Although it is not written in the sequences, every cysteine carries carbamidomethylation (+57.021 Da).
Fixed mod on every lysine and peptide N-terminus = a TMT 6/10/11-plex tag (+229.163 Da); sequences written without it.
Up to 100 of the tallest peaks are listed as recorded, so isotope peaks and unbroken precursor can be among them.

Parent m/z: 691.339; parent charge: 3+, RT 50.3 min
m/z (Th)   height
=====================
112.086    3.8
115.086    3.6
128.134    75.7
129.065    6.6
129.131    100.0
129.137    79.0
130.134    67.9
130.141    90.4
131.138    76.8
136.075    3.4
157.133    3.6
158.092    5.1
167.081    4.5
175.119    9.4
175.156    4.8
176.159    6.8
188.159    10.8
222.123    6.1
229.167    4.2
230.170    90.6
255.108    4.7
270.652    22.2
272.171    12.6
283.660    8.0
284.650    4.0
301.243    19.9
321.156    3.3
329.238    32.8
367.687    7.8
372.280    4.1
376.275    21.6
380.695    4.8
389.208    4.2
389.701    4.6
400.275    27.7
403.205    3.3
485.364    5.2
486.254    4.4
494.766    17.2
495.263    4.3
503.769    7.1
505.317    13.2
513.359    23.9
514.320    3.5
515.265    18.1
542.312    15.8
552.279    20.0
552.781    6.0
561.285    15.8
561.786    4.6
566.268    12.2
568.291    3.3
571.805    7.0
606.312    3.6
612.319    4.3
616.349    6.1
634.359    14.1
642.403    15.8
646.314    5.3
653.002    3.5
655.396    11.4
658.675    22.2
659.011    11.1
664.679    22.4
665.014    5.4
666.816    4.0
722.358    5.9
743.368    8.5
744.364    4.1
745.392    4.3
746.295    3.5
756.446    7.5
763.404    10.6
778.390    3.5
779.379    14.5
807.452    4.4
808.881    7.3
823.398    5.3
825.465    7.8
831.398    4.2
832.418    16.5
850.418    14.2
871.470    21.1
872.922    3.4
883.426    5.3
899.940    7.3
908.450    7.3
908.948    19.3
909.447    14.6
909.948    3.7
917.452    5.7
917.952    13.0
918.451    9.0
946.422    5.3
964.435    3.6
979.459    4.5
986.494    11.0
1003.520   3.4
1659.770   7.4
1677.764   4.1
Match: VALENDDRS[+79.9663]EEEK, high, 99%
Cleavages seen: 12 of 12 | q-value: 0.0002 | From protein: Ataxin-2 (ATXN2, Q99700) | Location: 458-470 | Taxon: Homo sapiens | Measured neutral mass: 2070.995 Da | Order not fixed by the main ion series: none
Peak labels: imm R-NH3 112.086, reporter ion 128.134, reporter ion 129.131, reporter ion 129.137, reporter ion 130.134, reporter ion 130.141, reporter ion 131.138, intact tag 230.170, a1 301.243, b1 329.238, a2 372.280, y1 376.275, b2 400.275, a3 485.364, y6-H3PO4 2+ 494.766, y6-H3PO4 2+ isotope 495.263, y2 505.317, b3 513.359, y7-H3PO4 2+ 552.279, y7-H3PO4 2+ isotope 552.781, b8 2+ 571.805, b9-H3PO4 2+ 606.312, y3-H2O 616.349, y3 634.359, b4 642.403, parent-H3PO4 3+ 658.675, parent-H3PO4 3+ isotope 659.011, y9-H3PO4 2+ 666.816, y4-H2O 745.392, b5 756.446, y4 763.404, y12-H3PO4 2+ 823.398, y5-H3PO4 832.418, b6 871.470, b7 986.494

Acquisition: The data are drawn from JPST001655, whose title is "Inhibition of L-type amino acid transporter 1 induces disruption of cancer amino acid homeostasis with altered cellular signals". The material is from Homo sapiens. Phosphoproteomics of three human biliary tract cancer cell lines treated briefly with the LAT1 inhibitor JPH203 versus untreated controls. Cells were treated for 15 or 30 minutes to find immediate phosphorylation signaling changes. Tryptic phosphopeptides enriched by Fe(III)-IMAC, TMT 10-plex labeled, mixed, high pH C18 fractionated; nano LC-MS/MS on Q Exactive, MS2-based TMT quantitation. The sample: material: biliary tract cancer cells; strain: KKU-100; time: 30 min; extract: Fe(III)-IMAC phosphopeptide enrichment. Proteins were cut into peptides with trypsin. Recorded on Q Exactive.